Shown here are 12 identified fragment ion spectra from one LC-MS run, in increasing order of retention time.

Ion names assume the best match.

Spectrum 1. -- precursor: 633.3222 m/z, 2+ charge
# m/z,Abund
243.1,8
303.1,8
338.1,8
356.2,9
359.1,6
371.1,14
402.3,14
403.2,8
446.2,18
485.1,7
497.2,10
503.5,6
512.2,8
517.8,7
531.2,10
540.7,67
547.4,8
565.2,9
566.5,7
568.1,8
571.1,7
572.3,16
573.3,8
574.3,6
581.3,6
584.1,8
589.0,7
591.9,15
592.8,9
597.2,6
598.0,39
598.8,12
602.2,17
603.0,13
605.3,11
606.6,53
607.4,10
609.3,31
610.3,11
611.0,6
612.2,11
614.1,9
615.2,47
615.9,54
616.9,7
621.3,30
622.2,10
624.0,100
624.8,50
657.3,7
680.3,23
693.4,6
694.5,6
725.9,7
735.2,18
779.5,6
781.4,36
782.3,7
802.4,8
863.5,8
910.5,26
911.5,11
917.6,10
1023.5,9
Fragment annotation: 446.2 (y4) | 609.3 (y5) | 680.3 (y6) | 781.4 (y7) | 910.5 (y8) | 1023.5 (y9) | 512.2 (y9²⁺) | 243.1 (b2) | 356.2 (b3) | 485.1 (b4) | 657.3 (b6) | 338.1 (b3-H2O) | 802.4 (b7-H2O) | 624.0 (parent-H2O²⁺) | 610.3 (y5 13C) | 782.3 (y7 13C) | 911.5 (y8 13C)
What it could be:
1. ELLETAYNNAK (0.99)
Formula: C55H88N14O20
Cleavages seen: 6 of 10

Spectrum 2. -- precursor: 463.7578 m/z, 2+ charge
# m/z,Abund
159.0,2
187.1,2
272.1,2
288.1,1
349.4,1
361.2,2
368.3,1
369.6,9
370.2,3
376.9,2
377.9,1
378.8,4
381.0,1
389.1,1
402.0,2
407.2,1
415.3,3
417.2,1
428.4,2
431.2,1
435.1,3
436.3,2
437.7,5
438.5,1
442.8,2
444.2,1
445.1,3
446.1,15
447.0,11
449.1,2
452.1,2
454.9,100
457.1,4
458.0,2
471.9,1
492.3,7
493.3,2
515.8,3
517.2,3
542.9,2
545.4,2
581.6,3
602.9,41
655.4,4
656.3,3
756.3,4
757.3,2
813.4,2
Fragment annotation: 655.4 (y5) | 756.3 (y6) | 378.8 (y6²⁺) | 813.4 (y7) | 369.6 (y6-H2O²⁺) | 454.9 (parent-H2O²⁺) | 757.3 (y6 13C)
What it could be:
1. LGTYGFLR (0.99)
Formula: C44H67N11O11
Cleavages seen: 3 of 7

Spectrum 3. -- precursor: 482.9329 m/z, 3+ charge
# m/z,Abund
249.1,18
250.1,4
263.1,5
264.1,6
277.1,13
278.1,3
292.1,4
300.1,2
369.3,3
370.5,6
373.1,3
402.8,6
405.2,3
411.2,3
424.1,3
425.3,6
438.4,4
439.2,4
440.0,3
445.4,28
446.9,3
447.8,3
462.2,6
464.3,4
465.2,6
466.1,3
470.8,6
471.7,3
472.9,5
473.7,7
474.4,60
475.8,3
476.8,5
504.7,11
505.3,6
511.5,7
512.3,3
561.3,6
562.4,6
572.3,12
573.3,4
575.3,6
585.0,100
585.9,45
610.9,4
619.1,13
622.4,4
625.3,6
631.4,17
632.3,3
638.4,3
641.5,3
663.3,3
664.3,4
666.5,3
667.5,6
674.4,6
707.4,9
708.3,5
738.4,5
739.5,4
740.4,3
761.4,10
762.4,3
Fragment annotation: 425.3 (y3) | 572.3 (y4) | 504.7 (y9²⁺) | 619.1 (y11²⁺) | 445.4 (y12³⁺) | 707.4 (b7) | 573.3 (y4 13C) | 708.3 (b7 13C)
What it could be:
1. LPLDPGNPAFLHR (0.90)
Formula: C67H103N19O17
Cleavages seen: 6 of 12

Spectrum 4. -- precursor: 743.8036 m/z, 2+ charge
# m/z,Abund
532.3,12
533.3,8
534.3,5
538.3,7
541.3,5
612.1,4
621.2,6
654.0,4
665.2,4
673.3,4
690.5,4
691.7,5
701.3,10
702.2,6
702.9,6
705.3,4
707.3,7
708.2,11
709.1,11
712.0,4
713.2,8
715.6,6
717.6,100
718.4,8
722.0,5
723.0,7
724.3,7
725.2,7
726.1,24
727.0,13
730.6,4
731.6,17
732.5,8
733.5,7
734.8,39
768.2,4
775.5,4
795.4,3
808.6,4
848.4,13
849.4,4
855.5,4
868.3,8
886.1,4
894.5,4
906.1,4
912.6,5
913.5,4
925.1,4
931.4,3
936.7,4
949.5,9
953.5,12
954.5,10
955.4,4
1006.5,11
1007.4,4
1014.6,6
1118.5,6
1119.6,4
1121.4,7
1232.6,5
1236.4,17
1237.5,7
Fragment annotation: 701.3 (y5) | 848.4 (y6) | 949.5 (y7) | 1006.5 (y8) | 1121.4 (y9) | 1236.4 (y10) | 621.2 (b6-H2O) | 768.2 (b7-H2O) | 734.8 (parent-H2O²⁺) | 849.4 (y6 13C) | 1007.4 (y8 13C) | 1237.5 (y10 13C)
What it could be:
1. SYDDGTFYFDEK (0.99)
Formula: C68H87N13O25
Cleavages seen: 6 of 11

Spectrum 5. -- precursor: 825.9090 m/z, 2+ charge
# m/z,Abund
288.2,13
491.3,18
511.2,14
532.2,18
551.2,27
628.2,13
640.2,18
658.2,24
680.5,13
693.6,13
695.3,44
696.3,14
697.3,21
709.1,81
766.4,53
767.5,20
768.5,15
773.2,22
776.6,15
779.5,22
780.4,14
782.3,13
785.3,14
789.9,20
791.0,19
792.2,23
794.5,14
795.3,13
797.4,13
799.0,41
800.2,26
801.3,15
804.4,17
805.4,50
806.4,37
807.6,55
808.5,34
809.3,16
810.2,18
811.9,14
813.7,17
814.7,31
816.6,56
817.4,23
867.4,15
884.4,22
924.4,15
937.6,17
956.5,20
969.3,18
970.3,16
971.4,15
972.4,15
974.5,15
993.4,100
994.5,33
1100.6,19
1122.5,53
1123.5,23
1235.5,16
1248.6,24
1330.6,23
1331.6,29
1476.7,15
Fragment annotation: 288.2 (y2) | 532.2 (y4) | 695.3 (y5) | 993.4 (y8) | 1122.5 (y9) | 1235.5 (y10) | 782.3 (y13²⁺) | 658.2 (b6) | 956.5 (b9) | 1248.6 (b11) | 1476.7 (b13) | 805.4 (y6-H2O) | 511.2 (b5-H2O) | 640.2 (b6-H2O) | 697.3 (b7-H2O) | 816.6 (parent-H2O²⁺) | 696.3 (y5 13C) | 994.5 (y8 13C) | 1123.5 (y9 13C)
What it could be:
1. SWAALEGIQYEDLR (0.99)
Formula: C74H111N19O24
Cleavages seen: 9 of 13

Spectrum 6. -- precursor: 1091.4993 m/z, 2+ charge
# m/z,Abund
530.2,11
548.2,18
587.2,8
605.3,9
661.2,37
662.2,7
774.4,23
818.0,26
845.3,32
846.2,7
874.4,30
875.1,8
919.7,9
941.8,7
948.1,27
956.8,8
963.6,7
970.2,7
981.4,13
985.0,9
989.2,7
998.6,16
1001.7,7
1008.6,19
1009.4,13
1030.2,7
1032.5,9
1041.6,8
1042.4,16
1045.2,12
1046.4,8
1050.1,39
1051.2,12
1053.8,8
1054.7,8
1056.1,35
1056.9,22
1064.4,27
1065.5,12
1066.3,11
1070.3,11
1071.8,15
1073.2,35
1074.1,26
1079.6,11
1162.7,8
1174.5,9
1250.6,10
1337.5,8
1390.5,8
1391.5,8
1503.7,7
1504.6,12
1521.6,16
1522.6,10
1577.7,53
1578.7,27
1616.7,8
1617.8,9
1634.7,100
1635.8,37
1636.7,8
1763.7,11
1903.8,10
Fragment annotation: 661.2 (y5) | 774.4 (y6) | 845.3 (y7) | 1008.6 (y8) | 1250.6 (y10) | 1577.7 (y13) | 1634.7 (y14) | 818.0 (y14²⁺) | 874.4 (y15²⁺) | 948.1 (y16²⁺) | 998.6 (y17²⁺) | 605.3 (b6) | 1046.4 (b10) | 1174.5 (b11) | 1337.5 (b12) | 1521.6 (b14) | 1763.7 (b16) | 587.2 (b6-H2O) | 1390.5 (b13-H2O) | 1503.7 (b14-H2O) | 1504.6 (b14-NH3) | 530.2 (b5-H2O or y4-H2O) | 548.2 (b5 or y4) | 1616.7 (y14-H2O or b15-H2O) | 662.2 (y5 13C) | 846.2 (y7 13C) | 1009.4 (y8 13C) | 1522.6 (b14 13C) | 1578.7 (y13 13C) | 1635.8 (y14 13C)
What it could be:
1. DATFLGPDDNQYAILEEDR (0.99)
Formula: C94H140N24O36
Cleavages seen: 12 of 18

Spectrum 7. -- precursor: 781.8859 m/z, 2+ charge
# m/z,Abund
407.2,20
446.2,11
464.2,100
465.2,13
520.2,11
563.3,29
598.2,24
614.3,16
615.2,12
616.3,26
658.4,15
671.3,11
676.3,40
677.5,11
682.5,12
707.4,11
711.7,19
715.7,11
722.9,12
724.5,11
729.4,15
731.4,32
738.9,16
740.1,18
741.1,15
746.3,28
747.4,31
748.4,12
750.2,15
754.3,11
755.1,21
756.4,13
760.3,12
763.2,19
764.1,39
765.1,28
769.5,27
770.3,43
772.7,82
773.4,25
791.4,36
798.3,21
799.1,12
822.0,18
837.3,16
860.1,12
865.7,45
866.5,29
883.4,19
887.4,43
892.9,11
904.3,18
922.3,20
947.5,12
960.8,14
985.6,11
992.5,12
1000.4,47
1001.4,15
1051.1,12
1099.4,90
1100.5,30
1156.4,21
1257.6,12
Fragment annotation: 407.2 (y3) | 464.2 (y4) | 563.3 (y5) | 676.3 (y6) | 747.4 (y7) | 947.5 (y9) | 616.3 (b5) | 887.4 (b8) | 1000.4 (b9) | 1099.4 (b10) | 1156.4 (b11) | 1257.6 (b12) | 446.2 (y4-H2O) | 658.4 (y6-H2O) | 598.2 (b5-H2O) | 798.3 (b7-H2O) | 772.7 (parent-H2O²⁺) | 465.2 (y4 13C) | 677.5 (y6 13C) | 748.4 (y7 13C) | 1001.4 (b9 13C) | 1100.5 (b10 13C)
What it could be:
1. [+42.0106]-ANMQESLALVGTMR (0.99)
Formula: C64H111N19O22S2
Cleavages seen: 7 of 13

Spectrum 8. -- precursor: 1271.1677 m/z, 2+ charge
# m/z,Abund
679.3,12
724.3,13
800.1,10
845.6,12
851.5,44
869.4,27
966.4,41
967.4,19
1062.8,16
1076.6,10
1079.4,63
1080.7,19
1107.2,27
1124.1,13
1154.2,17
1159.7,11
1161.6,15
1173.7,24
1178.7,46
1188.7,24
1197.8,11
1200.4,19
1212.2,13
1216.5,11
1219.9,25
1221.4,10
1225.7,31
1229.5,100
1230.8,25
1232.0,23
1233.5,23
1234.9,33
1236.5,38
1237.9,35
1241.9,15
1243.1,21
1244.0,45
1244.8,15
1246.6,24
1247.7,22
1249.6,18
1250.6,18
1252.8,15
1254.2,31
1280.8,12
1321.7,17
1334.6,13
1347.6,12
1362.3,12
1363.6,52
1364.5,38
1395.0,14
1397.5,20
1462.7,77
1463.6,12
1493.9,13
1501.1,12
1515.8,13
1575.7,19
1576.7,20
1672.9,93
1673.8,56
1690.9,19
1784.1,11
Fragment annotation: 679.3 (y5) | 851.5 (y7) | 1249.6 (y11) | 1363.6 (y12) | 1462.7 (y13) | 1672.9 (y15) | 1107.2 (y20²⁺) | 1200.4 (y22²⁺) | 869.4 (b9) | 1690.9 (b17) | 724.3 (b8-NH3) | 966.4 (y8 or b10) | 1079.4 (y9 or b11) | 1161.6 (b12-NH3 or y10-NH3) | 1178.7 (y10 or b12) | 1575.7 (y14 or b16) | 1364.5 (y12 13C) | 1463.6 (y13 13C) | 1673.8 (y15 13C)
What it could be:
1. AAVSGLQNQPIVNAVIDGDDIIYR (0.99)
Formula: C111H181N31O37
Cleavages seen: 8 of 23

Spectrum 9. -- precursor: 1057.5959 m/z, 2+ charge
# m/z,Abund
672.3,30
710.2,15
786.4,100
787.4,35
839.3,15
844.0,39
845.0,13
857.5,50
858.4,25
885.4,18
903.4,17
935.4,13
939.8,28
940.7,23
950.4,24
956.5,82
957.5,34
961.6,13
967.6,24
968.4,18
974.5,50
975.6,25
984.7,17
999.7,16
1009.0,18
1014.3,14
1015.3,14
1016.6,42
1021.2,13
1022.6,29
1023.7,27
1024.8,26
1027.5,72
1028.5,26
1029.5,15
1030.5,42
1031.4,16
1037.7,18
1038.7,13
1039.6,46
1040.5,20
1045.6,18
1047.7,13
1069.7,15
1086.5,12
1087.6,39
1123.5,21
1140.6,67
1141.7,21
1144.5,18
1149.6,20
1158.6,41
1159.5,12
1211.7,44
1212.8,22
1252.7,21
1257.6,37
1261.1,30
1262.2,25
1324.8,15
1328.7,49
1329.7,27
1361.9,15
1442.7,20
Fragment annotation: 672.3 (y6) | 786.4 (y7) | 857.5 (y8) | 956.5 (y9) | 1027.5 (y10) | 1140.6 (y11) | 1211.7 (y12) | 1324.8 (y13) | 903.4 (b10) | 974.5 (b11) | 1087.6 (b12) | 1158.6 (b13) | 1257.6 (b14) | 1328.7 (b15) | 1442.7 (b16) | 885.4 (b10-H2O) | 1069.7 (b12-H2O) | 787.4 (y7 13C) | 858.4 (y8 13C) | 957.5 (y9 13C) | 975.6 (b11 13C) | 1028.5 (y10 13C) | 1141.7 (y11 13C) | 1159.5 (b13 13C) | 1212.8 (y12 13C) | 1329.7 (b15 13C)
What it could be:
1. IAAGFTTGALAIAVANPTDLVK (0.90)
Formula: C96H160N24O29
Cleavages seen: 8 of 21

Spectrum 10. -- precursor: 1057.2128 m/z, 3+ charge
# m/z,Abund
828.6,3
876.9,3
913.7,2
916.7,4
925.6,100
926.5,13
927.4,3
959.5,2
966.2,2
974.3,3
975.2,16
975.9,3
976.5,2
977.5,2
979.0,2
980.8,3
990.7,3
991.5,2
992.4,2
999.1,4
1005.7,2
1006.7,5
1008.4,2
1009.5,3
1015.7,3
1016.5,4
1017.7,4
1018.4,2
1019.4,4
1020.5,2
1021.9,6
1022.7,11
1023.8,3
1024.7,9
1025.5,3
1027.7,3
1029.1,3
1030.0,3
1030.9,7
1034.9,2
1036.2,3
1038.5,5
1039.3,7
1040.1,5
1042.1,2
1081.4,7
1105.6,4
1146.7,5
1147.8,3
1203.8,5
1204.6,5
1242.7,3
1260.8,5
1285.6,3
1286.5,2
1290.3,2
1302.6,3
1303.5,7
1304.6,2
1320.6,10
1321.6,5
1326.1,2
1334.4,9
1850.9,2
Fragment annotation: 1105.6 (y9) | 1242.7 (y10) | 828.6 (y15²⁺) | 925.6 (y17²⁺) | 975.2 (y18²⁺) | 1024.7 (y19²⁺) | 1334.4 (y24²⁺) | 1009.5 (b9) | 1320.6 (b12) | 992.4 (b9-NH3) | 1321.6 (b12 13C)
What it could be:
1. WGSTAFNNMLVVPPGSGIVHQVNLEYLAR (0.90)
Formula: C144H221N39O40S
Cleavages seen: 8 of 28

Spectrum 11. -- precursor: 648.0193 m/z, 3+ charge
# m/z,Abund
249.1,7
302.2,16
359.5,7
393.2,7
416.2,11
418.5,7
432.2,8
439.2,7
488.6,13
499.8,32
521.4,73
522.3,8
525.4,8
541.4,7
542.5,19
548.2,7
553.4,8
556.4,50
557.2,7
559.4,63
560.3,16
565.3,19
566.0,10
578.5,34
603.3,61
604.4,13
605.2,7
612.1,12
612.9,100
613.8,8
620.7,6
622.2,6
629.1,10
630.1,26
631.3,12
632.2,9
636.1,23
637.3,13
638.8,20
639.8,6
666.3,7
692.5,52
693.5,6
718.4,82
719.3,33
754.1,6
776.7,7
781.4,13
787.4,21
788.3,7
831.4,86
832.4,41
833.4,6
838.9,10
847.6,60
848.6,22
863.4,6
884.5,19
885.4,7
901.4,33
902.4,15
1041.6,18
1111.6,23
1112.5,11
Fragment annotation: 393.2 (y3) | 603.3 (y5) | 302.2 (y5²⁺) | 718.4 (y6) | 831.4 (y7) | 416.2 (y7²⁺) | 1041.6 (y9) | 521.4 (y9²⁺) | 578.5 (y10²⁺) | 692.5 (y12²⁺) | 847.6 (y15²⁺) | 249.1 (b2) | 559.4 (b5) | 787.4 (b7) | 901.4 (b8) | 499.8 (b9²⁺) | 1111.6 (b10) | 556.4 (b10²⁺) | 612.9 (b11²⁺) | 884.5 (b16²⁺) | 432.2 (a4) | 560.3 (b5 13C) | 604.4 (y5 13C) | 719.3 (y6 13C) | 788.3 (b7 13C) | 832.4 (y7 13C) | 902.4 (b8 13C) | 1112.5 (b10 13C)
What it could be:
1. FTPNVDLNPLIDPLFAR (0.99)
Formula: C91H140N22O25
Cleavages seen: 10 of 16

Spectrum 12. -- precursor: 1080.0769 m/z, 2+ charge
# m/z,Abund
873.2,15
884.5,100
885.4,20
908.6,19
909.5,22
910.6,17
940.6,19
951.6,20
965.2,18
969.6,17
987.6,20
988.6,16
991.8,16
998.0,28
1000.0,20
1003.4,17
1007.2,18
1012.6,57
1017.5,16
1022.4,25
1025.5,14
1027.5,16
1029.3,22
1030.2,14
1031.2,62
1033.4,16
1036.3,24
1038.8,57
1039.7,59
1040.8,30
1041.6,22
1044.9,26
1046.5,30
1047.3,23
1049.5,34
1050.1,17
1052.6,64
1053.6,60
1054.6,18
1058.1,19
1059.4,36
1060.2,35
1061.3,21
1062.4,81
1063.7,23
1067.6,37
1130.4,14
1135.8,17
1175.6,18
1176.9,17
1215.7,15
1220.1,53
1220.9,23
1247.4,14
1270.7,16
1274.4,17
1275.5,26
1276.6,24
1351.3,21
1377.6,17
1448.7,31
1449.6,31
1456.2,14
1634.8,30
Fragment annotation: 884.5 (y8) | 1012.6 (y9) | 1175.6 (y10) | 1377.6 (y12) | 1448.7 (y13) | 1634.8 (y14) | 885.4 (y8 13C) | 1449.6 (y13 13C)
What it could be:
1. QLVALWADSYQPALDLLSR (0.90)
Formula: C99H155N25O29
Cleavages seen: 6 of 18

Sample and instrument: The protein sample was treated with trypsin for digestion. Fragmentation used: CID. Fragment m/z values are accurate only to about 0.5.